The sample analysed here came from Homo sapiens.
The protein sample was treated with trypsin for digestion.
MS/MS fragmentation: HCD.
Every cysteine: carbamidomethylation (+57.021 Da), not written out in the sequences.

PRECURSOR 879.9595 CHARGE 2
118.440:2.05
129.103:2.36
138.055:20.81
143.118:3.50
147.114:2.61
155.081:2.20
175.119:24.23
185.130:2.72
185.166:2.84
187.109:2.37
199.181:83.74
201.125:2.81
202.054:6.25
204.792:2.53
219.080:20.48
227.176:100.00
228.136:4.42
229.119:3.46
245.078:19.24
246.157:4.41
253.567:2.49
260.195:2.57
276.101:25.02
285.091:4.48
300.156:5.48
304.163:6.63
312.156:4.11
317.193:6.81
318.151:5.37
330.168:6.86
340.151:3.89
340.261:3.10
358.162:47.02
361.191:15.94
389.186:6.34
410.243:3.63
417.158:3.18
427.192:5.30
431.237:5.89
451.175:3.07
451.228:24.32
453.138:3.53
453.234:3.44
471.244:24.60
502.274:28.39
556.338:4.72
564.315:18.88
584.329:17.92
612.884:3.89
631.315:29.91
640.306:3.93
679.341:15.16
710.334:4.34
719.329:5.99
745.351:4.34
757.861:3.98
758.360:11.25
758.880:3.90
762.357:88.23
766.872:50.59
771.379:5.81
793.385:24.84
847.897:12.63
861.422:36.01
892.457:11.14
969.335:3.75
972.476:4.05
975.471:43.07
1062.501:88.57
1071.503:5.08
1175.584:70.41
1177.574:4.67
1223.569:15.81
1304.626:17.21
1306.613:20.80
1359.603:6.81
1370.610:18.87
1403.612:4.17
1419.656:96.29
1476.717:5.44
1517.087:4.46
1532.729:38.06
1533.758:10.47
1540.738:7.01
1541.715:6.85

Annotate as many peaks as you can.
227.176 [b2], 1419.656 [y13], 1062.501 [y10], 762.357 [y7], 199.181 [a2], 1175.584 [y11], 766.872 [y14 2+], 358.162 [internal IN(+0.98)E], 975.471 [y9], 1532.729 [y14], 861.422 [y8], 631.315 [y6], 502.274 [y5], 471.244 [internal IIN(+0.98)E], 175.119 [y1], 245.078 [internal N(+0.98)E], 584.329 [b5], 1304.626 [y12], 758.360 [y14-NH3 2+], 330.168 [internal ELS], 317.193 [y3], 431.237 [y4], 556.338 [a5], 246.157 [y2], 710.334 [y13 2+], 312.156 [internal ELS-H2O], 757.861 [y14-H2O 2+], 340.151 [internal IN(+0.98)E-H2O], 229.119 [internal IN(+0.98)], 340.261 [b3], 201.125 [internal LS]

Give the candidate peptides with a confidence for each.
LIIN(+0.98)ELSNVMEANAAR
Assignment confidence: 0.99

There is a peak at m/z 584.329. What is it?
Peak at m/z 584.329, assigned b5: the first 5 residues (LIINE), charge 1+.

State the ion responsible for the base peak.
Assignment for m/z 227.176: b2, i.e. the first 2 residues (LI), charge 1+.

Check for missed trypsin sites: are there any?
No missed cleavages.

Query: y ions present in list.
y1, y2, y3, y4, y5, y6, y7, y8, y9, y10, y11, y12, y13 and y14.